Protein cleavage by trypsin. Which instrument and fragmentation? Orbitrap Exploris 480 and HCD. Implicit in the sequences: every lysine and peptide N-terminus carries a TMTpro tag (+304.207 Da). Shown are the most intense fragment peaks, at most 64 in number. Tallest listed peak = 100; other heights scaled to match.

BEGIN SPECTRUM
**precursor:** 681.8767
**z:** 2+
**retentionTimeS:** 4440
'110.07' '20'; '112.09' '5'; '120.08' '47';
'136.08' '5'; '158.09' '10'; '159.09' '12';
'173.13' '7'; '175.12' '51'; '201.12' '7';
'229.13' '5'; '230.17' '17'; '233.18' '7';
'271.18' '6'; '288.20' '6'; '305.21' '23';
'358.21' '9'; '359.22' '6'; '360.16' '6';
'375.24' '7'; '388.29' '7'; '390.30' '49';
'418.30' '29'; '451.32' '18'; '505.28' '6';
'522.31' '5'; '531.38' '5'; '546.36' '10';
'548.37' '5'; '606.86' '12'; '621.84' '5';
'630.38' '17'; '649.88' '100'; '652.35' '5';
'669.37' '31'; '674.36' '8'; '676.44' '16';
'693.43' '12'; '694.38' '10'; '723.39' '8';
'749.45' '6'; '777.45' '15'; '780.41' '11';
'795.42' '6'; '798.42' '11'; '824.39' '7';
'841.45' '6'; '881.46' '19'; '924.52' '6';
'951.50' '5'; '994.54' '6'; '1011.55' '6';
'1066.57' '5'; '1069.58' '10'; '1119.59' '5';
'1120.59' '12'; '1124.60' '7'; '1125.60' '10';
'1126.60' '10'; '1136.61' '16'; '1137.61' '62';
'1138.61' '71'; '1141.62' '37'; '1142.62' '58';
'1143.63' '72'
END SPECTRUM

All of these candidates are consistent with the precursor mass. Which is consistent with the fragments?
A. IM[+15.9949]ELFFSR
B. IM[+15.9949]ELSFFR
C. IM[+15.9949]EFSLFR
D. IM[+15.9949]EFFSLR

IM[+15.9949]EFFSLR (D). b and y ions matched: 5 for A, 5 for B, 7 for C and 9 for D.

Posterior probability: 99%
Fragment annotation: 649.88 -> precursor-CH4SO++, 175.12 -> y(1), 390.30 -> a(1), 120.08 -> immonium F, 669.37 -> y(5), 418.30 -> b(1), 305.21 -> intact tag, 881.46 -> y(7)-CH4SO, 630.38 -> b(3)-CH4SO, 777.45 -> b(4)-CH4SO, 798.42 -> y(6), 780.41 -> y(6)-H2O, 158.09 -> y(1)-NH3, 694.38 -> b(3), 358.21 -> y(3)-NH3, 375.24 -> y(3), 505.28 -> y(4)-NH3, 288.20 -> y(2), 1011.55 -> b(6)-CH4SO, 271.18 -> y(2)-NH3, 841.45 -> b(4), 924.52 -> b(5)-CH4SO, 112.09 -> immonium R-NH3, 522.31 -> y(4), 652.35 -> y(5)-NH3